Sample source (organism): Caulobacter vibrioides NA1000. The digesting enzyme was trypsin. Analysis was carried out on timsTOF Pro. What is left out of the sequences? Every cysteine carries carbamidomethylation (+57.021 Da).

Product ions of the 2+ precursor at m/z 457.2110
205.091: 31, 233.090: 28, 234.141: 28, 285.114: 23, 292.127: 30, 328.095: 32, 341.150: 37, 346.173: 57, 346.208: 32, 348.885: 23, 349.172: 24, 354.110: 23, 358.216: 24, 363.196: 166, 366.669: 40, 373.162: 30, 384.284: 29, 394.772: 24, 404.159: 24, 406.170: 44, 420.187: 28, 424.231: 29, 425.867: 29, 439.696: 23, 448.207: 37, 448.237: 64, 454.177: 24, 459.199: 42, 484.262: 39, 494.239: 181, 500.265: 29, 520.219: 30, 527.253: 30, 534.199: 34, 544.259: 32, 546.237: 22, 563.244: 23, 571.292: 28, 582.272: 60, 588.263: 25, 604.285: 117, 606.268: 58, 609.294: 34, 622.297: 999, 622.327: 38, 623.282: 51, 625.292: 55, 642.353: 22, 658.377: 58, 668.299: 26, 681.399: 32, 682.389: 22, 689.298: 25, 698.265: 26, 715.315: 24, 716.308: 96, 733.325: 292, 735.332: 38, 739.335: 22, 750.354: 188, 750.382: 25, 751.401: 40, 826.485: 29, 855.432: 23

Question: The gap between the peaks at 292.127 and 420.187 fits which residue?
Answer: Spacing 128.060 -> glutamine (Q), residue mass 128.059.

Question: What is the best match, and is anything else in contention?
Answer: YQQMTSR
Match probability: 0.99

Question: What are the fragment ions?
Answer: 363.20 is y3 +TSR | 494.24 is y4 +M | 622.30 is y5 +Q | 750.35 is y6 +Q | 292.13 is b2 +YQ | 420.19 is b3 +Q | 346.17 is y3-17 | 604.29 is y5-18 | 733.33 is y6-17 | 366.67 is y6-18(2+) | 534.20 is b4-17 | 448.21 is prec-18(2+)